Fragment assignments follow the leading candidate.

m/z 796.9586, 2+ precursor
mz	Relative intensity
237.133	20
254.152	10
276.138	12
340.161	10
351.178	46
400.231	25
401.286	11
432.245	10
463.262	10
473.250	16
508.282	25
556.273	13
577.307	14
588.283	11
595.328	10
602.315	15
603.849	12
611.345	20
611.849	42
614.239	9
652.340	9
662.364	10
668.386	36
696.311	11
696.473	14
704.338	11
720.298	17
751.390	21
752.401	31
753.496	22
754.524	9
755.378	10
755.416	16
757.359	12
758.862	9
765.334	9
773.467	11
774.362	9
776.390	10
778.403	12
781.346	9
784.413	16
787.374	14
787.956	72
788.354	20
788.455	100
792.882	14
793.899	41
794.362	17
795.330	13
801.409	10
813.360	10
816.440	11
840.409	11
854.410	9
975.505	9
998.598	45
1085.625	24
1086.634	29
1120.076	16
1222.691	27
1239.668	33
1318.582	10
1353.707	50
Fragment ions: y3 +IIR 401.286; y6 +PVV 696.473; y7 +G 753.496; y10 +GST 998.598; y11 +S 1085.625; y12 +H 1222.691; y12++ 611.849; y13++ +L 668.386; b4 508.282; b5 +S 595.328; b6 +G 652.340; b8 +ST 840.409; b5-H2O 577.307; precursor-H2O++ 787.956; precursor-NH3++ 788.455; internal GPV 254.152; y11 13C 1086.634
Likeliest peptide: EKLHSGSTGPVVIIR
Confidence in the match: confident
Formula: C70H121N21O21
Theoretical neutral mass: 1591.9046 Da
Explained intensity: 40%
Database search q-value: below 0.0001
Neutral mass: 1591.903 Da
Residues whose order the peaks leave open: E1-K2, S7-T8, P10-V12, I13-R15
Likely co-fragmented peptide: VHNPVVESSIQPQR (2+), giving b2 237.133; b3 351.178; y3 400.231; y11 1239.668; y12 1353.707

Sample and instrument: This one is from Arabidopsis thaliana. Recorded for this sample: extract: IgG bead affinity purification, in-gel tryptic digest. Proteolysis: trypsin. Acquisition was done on maXis.